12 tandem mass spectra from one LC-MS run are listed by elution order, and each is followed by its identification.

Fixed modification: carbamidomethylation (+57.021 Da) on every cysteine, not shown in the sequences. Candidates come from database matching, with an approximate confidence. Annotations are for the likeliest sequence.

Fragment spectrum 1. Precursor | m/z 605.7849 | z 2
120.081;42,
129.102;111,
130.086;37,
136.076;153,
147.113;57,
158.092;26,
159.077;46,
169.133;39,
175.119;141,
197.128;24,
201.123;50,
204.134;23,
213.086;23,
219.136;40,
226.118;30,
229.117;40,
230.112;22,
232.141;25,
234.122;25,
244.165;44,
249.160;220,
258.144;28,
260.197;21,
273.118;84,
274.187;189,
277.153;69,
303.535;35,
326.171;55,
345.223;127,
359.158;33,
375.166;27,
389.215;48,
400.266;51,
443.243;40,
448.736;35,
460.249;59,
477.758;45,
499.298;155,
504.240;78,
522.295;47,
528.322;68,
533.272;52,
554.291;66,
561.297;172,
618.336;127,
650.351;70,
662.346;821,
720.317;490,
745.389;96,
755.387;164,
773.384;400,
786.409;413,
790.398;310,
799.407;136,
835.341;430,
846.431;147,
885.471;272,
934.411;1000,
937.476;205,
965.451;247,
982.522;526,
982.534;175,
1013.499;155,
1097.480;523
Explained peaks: 175.119 = y1 +R | 274.187 = y2 +V | 389.215 = y3 +D | 504.240 = y4 +D | 720.317 = y6 +TD | 835.341 = y7 +D | 934.411 = y8 +V | 1097.480 = y9 +Y | 277.153 = b2 +IY | 158.092 = y1-NH3 | 249.160 = a2 | 136.076 = immonium Y
Interpretation: IYVDTDDDVR
ID confidence: very high, 99%
Share of listed intensity explained: 35%
Backbone bonds with an ion: 8 of 9
Species: Chlamydomonas reinhardtii
Neutral mass: 1209.555 Da

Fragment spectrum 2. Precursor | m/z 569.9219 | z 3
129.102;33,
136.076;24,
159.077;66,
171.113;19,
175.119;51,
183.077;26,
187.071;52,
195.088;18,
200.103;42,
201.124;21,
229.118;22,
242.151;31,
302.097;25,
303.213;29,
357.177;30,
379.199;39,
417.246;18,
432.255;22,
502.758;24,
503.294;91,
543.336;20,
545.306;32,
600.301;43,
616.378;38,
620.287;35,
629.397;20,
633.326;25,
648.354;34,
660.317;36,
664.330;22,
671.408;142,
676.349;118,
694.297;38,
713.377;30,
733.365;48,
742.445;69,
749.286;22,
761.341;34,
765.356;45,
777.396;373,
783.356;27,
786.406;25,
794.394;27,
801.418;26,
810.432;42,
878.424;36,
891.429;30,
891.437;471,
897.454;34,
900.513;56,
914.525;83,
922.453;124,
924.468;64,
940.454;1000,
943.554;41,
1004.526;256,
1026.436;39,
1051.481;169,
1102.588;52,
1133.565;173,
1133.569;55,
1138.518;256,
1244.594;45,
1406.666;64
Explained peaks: 175.119 = y1 +R | 303.213 = y2 +K | 432.255 = y3 +E | 503.294 = y4 +A | 616.378 = y5 +L | 891.437 = y7 +DC | 1004.526 = y8 +I | 502.758 = y8++ | 1133.565 = y9 +E | 660.317 = y11++ +GE | 1406.666 = y12 +S | 761.341 = y13++ +D | 187.071 = b2 +DA | 302.097 = b3 +D | 1244.594 = y10-H2O | 159.077 = a2
Interpretation: DADSGEEIDCLAEKR
ID confidence: very high, 99%
Share of listed intensity explained: 29%
Backbone bonds with an ion: 11 of 14
Species: Chlamydomonas reinhardtii
Neutral mass: 1706.744 Da

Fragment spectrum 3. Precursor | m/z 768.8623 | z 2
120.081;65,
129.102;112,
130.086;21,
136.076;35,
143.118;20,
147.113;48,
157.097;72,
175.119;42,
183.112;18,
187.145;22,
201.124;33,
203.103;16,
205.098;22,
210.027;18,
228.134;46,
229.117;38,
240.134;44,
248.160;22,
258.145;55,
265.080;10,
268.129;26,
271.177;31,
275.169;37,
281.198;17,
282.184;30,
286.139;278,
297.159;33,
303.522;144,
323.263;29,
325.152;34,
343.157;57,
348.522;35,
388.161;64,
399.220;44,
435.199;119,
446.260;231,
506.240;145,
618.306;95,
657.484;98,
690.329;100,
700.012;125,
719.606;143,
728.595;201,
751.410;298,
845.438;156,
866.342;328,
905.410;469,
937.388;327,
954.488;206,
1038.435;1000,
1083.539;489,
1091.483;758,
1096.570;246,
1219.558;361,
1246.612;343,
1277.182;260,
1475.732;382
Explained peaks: 147.113 = y1 +K | 446.260 = y4 +AVE | 690.329 = y6 +DE | 905.410 = y8 +SQ | 1219.558 = y12 | 1091.483 = b11 | 129.102 = y1-H2O | 130.086 = y1-NH3 | 258.145 = y2-H2O | 143.118 = a2 | 120.081 = immonium F
Interpretation: GLFGAGESQDEAVEK
ID confidence: high, 90%
Share of listed intensity explained: 26%
Backbone bonds with an ion: 5 of 14
Neutral mass: 1535.710 Da
Probable second peptide in the scan: GVEVLTAACEACQK (2+, m/z 768.36): 157.097 = b2 | 275.169 = y2 | 286.139 = b3 | 435.199 = y3 | 506.240 = y4 | 937.388 = y8 | 1038.435 = y9

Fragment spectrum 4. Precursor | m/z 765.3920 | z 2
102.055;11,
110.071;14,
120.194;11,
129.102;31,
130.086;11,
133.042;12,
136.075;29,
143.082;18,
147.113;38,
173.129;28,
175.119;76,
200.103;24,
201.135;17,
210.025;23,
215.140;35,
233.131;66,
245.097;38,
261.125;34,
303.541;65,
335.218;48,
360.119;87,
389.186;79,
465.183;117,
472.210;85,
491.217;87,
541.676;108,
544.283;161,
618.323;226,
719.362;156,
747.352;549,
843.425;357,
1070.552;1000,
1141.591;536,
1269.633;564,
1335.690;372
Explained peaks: 175.119 = y1 +R | 544.283 = y5 | 843.425 = y8 +DAI | 1070.552 = y11 +GGL | 1141.591 = y12 +A | 1269.633 = y13 +Q | 261.125 = b2 +M(ox)L | 389.186 = b3 +Q | 233.131 = a2 | 200.103 = internal QA
Interpretation: M(ox)LQAGGLDAISANPR
ID confidence: high, 90%
Share of listed intensity explained: 57%
Backbone bonds with an ion: 6 of 14
Species: Chlamydomonas reinhardtii
Neutral mass: 1528.769 Da

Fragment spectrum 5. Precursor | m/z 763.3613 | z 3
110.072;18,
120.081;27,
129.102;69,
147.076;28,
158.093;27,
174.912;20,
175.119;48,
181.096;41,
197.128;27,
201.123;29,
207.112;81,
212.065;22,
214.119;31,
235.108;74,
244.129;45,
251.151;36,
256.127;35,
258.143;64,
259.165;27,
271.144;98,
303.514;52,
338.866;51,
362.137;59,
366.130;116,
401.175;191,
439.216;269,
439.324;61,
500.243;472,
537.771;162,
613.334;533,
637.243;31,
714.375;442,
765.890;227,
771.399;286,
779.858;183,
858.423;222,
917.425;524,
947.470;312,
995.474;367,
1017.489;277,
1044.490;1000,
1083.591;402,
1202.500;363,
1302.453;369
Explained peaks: 439.216 = y3 +YEK | 917.425 = y7 | 401.175 = b3 +RED | 500.243 = b4 +V | 613.334 = b5 +I | 714.375 = b6 +T | 771.399 = b7 +G | 858.423 = b8 +S | 1044.490 = b10 +AD | 129.102 = y1-H2O | 258.143 = y2-H2O | 214.119 = internal NV | 366.130 = internal SDY
Interpretation: REDVITGSADNNVSDYIYEK
ID confidence: high, 90%
Share of listed intensity explained: 54%
Backbone bonds with an ion: 9 of 19
Species: Chlamydomonas reinhardtii
Neutral mass: 2287.062 Da

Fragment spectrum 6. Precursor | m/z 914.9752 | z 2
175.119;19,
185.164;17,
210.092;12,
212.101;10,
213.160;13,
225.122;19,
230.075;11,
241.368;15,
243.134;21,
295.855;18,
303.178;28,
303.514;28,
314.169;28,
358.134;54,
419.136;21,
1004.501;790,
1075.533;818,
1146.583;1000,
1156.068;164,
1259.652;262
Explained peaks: 175.119 = y1 +R | 303.178 = y3 +AG | 1004.501 = y10 | 1075.533 = y11 +A | 1146.583 = y12 +A | 1259.652 = y13 +L | 213.160 = b2 +VI | 185.164 = a2 | 225.122 = internal LE-H2O | 230.075 = internal ND | 243.134 = internal LE | 358.134 = internal NDQ
Interpretation: VINDQLAAGSSLEEVAGR
ID confidence: high, 90%
Share of listed intensity explained: 91%
Backbone bonds with an ion: 7 of 17
Species: Chlamydomonas reinhardtii
Neutral mass: 1827.936 Da

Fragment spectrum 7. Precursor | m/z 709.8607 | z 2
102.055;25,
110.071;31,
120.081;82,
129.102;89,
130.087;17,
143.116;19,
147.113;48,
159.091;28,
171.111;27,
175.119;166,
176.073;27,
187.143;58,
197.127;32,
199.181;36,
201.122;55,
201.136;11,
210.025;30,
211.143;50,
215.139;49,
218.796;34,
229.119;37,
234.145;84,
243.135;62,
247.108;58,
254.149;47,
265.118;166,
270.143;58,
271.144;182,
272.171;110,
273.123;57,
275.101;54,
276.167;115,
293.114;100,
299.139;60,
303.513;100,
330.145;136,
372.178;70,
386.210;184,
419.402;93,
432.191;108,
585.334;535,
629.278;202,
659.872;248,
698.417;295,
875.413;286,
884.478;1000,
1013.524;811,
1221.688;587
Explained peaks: 175.119 = y1 +R | 585.334 = y5 | 698.417 = y6 +L | 884.478 = y8 +GE | 1013.524 = y9 +E | 293.114 = b2 +EY | 275.101 = b2-H2O | 102.055 = a1 | 265.118 = a2 | 211.143 = internal LP | 215.139 = internal LE-CO | 243.135 = internal LE
Interpretation: EYLEGELPAIER
ID confidence: very high, 99%
Share of listed intensity explained: 49%
Backbone bonds with an ion: 6 of 11
Species: Chlamydomonas reinhardtii
Neutral mass: 1417.707 Da

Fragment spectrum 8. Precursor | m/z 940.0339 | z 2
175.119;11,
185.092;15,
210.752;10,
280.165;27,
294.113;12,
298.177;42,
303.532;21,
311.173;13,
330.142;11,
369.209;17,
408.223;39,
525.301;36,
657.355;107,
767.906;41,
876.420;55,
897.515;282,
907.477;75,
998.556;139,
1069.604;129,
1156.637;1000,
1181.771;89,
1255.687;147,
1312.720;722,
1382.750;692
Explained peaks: 175.119 = y1 +R | 897.515 = y9 | 998.556 = y10 +T | 1069.604 = y11 +A | 1156.637 = y12 +S | 1255.687 = y13 +V | 1312.720 = y14 +G | 185.092 = internal PS | 280.165 = internal PSI-H2O | 298.177 = internal PSI | 525.301 = internal PSIAGV
Interpretation: VVPSIAGVSATPSVAGTPLR
ID confidence: high, 90%
Share of listed intensity explained: 68%
Backbone bonds with an ion: 7 of 19
Species: Chlamydomonas reinhardtii
Neutral mass: 1878.053 Da

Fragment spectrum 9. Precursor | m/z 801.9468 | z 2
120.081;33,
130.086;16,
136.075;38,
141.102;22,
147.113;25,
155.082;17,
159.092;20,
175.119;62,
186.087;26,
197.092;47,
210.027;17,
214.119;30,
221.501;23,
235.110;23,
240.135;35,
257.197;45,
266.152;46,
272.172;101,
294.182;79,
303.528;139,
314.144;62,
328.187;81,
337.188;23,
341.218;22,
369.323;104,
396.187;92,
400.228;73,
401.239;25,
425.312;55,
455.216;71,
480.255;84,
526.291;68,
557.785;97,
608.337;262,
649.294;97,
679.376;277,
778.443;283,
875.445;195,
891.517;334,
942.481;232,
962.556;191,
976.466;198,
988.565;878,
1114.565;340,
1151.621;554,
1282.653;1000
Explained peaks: 147.113 = y1 +K | 294.182 = y2 +F | 608.337 = y6 | 679.376 = y7 +A | 778.443 = y8 +V | 891.517 = y9 +L | 962.556 = y10 +A | 328.187 = b3 +VID | 130.086 = y1-NH3 | 314.144 = internal AGAN | 341.218 = internal LVAG | 120.081 = immonium F
Interpretation: VIDAGANALVAGSAVFK
ID confidence: very high, 99%
Share of listed intensity explained: 25%
Backbone bonds with an ion: 8 of 16
Species: Chlamydomonas reinhardtii
Neutral mass: 1601.879 Da

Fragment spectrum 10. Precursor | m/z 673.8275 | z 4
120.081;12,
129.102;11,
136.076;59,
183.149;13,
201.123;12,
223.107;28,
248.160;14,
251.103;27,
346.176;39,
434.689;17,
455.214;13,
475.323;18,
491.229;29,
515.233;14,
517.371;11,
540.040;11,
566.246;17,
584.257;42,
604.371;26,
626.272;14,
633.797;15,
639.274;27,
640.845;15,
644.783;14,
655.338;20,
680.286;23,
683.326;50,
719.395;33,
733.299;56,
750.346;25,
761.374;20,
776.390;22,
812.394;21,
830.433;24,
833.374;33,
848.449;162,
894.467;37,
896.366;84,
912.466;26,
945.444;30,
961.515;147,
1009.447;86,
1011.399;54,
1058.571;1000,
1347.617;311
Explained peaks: 248.160 = y2 +TK | 475.323 = y4 +VK | 604.371 = y5 +E | 719.395 = y6 +D | 848.449 = y7 +E | 961.515 = y8 +L | 1058.571 = y9 +P | 251.103 = b2 +YS | 626.272 = b5 +LFD | 129.102 = y1-H2O | 830.433 = y7-H2O | 346.176 = b3-H2O | 223.107 = a2 | 201.123 = internal SL | 455.214 = internal PLED | 584.257 = internal PLEDE | 683.326 = internal PLEDEV | 733.299 = internal PCKEM(ox)A | 120.081 = immonium F | 136.076 = immonium Y
Interpretation: YSLFDPCKEM(ox)AYIPLEDEVKTK
ID confidence: high, 90%
Share of listed intensity explained: 65%
Backbone bonds with an ion: 9 of 21
Species: Chlamydomonas reinhardtii
Neutral mass: 2691.281 Da

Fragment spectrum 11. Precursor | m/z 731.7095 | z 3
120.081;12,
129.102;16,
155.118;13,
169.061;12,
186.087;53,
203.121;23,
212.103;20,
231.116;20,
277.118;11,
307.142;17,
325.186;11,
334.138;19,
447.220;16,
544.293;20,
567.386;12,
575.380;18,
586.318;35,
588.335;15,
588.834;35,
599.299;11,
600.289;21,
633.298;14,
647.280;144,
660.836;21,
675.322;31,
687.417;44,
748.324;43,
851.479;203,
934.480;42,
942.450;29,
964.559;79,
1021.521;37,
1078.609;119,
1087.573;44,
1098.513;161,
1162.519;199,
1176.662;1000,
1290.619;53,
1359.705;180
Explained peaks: 307.142 = y2 +CK | 647.280 = y6 | 748.324 = y7 +T | 1162.519 = y11 | 1290.619 = y12 +K | 231.116 = b2 +VM | 129.102 = y1-H2O | 203.121 = a2 | 120.081 = immonium F
Interpretation: VMFEGILLKPAM(ox)VTPGADCK
ID confidence: high, 90%
Share of listed intensity explained: 18%
Backbone bonds with an ion: 6 of 19
Species: Chlamydomonas reinhardtii
Neutral mass: 2192.107 Da

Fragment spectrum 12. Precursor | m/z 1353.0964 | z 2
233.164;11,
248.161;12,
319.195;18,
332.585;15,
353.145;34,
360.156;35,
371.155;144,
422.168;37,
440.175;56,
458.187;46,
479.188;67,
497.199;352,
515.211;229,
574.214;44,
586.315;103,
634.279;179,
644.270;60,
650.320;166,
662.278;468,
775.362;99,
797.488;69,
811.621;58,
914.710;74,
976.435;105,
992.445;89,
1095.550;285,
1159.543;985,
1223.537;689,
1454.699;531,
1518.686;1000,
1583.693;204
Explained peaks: 248.161 = y2 +TK | 319.195 = y3 +A | 650.320 = y6 +PSM(ox) | 1223.537 = y12 | 371.155 = b4 | 458.187 = b5 +S | 515.211 = b6 +G | 662.278 = b7 +F | 775.362 = b8 +I | 976.435 = b10 +NS | 586.315 = y6-CH4SO | 1159.543 = y12-CH4SO | 1518.686 = y15-CH4SO | 353.145 = b4-H2O | 440.175 = b5-H2O | 497.199 = b6-H2O | 644.270 = b7-H2O | 634.279 = a7 | 360.156 = internal PFD
Interpretation: (pyro)-QTGTSGFINSFPFDPAGM(ox)NSPSM(ox)ATK
ID confidence: high, 90%
Share of listed intensity explained: 76%
Backbone bonds with an ion: 10 of 25
Neutral mass: 2704.178 Da

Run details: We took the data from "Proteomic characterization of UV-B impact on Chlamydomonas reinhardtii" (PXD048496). Source organism: Chlamydomonas reinhardtii. Recorded for this sample: material: cells, membrane-enriched pellet; treatment: control (UV-B blocked); time: 16 h; medium: High Salt Medium. Digestion of the proteins employed trypsin. Data were collected on Q Exactive HF.